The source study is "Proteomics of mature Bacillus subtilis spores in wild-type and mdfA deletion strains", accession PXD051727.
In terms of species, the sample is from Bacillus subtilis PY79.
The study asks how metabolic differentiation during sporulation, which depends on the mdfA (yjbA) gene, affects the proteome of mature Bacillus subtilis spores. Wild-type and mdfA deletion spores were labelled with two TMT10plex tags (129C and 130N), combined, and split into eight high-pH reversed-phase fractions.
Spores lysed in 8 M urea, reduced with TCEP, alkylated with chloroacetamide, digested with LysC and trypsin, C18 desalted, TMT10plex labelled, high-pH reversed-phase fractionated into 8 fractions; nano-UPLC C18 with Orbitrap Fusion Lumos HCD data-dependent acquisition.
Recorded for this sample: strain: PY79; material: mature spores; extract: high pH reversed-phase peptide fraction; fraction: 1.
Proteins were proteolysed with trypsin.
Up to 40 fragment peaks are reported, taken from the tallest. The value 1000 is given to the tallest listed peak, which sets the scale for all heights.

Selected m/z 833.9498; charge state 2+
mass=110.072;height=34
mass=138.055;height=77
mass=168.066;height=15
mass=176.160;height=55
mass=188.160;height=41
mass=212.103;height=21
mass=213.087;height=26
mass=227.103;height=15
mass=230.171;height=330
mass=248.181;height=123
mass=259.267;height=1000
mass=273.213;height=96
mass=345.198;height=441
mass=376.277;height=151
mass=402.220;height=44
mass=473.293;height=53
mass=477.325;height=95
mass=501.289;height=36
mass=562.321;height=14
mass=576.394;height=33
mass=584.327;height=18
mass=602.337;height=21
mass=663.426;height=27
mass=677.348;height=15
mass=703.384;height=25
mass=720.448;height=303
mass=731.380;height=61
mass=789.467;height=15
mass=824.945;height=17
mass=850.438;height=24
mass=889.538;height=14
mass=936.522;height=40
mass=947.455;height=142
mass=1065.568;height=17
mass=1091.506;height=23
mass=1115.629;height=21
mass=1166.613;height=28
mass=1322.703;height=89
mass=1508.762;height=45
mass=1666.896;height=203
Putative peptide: (tmt)-N(deam)GVTETDGSVTK(tmt)
Certainty: high
Chemical formula: C64[13C]8H121N15[15N]2O27
Calculated monoisotopic mass: 1665.8827 Da
Bonds covered: 10 of 11
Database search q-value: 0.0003
Species: Bacillus subtilis
Order not fixed by the main ion series: T6-D7
Interpreted peaks:
230.171 whole tag
345.198 b1
376.277 y1
402.220 b2
473.293 a3
477.325 y2
501.289 b3
576.394 y3
584.327 b4-H2O
602.337 b4
663.426 y4
703.384 a5
720.448 y5
731.380 b5
824.945 precursor-H2O++
936.522 y7
947.455 b7
1065.568 y8
1091.506 b9
1166.613 y9
1322.703 y11
1666.896 precursor